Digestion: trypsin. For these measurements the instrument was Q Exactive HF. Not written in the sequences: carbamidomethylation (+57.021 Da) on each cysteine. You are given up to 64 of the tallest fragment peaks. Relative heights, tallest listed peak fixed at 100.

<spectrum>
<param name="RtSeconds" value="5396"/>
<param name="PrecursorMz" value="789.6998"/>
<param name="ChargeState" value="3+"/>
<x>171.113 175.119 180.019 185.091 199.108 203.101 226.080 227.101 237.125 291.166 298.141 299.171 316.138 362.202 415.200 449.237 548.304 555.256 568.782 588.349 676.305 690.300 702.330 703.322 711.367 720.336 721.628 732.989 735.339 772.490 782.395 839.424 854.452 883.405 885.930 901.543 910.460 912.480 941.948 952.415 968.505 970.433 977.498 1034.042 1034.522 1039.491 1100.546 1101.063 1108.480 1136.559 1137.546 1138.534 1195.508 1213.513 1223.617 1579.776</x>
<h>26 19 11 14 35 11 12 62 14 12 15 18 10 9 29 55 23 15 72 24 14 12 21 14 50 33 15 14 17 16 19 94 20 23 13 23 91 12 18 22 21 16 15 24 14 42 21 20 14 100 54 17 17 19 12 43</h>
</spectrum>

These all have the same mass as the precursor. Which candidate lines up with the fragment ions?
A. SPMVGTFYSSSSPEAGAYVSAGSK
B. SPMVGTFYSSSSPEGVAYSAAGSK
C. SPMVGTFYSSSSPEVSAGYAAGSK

Option A.

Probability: 99%
Annotated peaks: {"b2+": 185.091, "internal PE-CO": 199.108, "internal PE": 227.101, "y3+": 291.166, "internal PEA": 298.141, "y4+": 362.202, "b4+": 415.200, "y5+": 449.237, "y6+": 548.304, "b6-H2O+": 555.256, "y12++": 568.782, "b7-H2O+": 702.330, "y7+": 711.367, "b7+": 720.336, "y8+": 782.395, "y9+": 839.424, "b8+": 883.405, "y10+": 910.460, "b9-H2O+": 952.415, "b9+": 970.433, "y11+": 1039.491, "y12+": 1136.559, "b12-H2O+": 1213.513}